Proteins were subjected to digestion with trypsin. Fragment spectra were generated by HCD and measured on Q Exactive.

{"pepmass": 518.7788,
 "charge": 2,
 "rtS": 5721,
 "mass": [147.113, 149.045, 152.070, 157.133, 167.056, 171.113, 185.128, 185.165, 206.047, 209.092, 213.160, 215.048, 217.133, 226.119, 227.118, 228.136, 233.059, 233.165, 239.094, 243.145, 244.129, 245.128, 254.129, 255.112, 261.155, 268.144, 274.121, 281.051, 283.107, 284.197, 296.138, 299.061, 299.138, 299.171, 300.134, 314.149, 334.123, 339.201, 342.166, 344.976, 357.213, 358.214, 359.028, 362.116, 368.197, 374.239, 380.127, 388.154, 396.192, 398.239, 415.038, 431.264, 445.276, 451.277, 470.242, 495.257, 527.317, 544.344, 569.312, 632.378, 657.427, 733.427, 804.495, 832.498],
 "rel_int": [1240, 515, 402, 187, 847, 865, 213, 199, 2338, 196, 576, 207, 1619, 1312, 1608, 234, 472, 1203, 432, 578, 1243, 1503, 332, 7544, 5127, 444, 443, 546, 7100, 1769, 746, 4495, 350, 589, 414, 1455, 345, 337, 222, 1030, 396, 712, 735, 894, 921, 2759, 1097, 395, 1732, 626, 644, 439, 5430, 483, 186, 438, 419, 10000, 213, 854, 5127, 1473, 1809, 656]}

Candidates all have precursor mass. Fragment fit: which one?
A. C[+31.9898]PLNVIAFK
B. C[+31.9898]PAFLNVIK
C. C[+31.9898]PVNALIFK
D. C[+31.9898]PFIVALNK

Select D (C[+31.9898]PFIVALNK).

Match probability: 0.90
Annotated peaks: 147.113 [y1] | 261.155 [y2] | 374.239 [y3] | 445.276 [y4] | 544.344 [y5] | 657.427 [y6] | 804.495 [y7] | 451.277 [y8 2+] | 233.059 [b2] | 380.127 [b3] | 243.145 [y2-H2O] | 244.129 [y2-NH3] | 357.213 [y3-NH3] | 527.317 [y5-NH3] | 215.048 [b2-H2O] | 362.116 [b3-H2O] | 157.133 [internal AL-CO] | 171.113 [internal VA] | 185.128 [internal AL] | 185.165 [internal IV-CO] | 213.160 [internal IV] | 217.133 [internal PF-CO] | 245.128 [internal PF] | 284.197 [internal IVA] | 299.171 [internal ALN] | 358.214 [internal PFI] | 398.239 [internal VALN] | 431.264 [internal FIVA]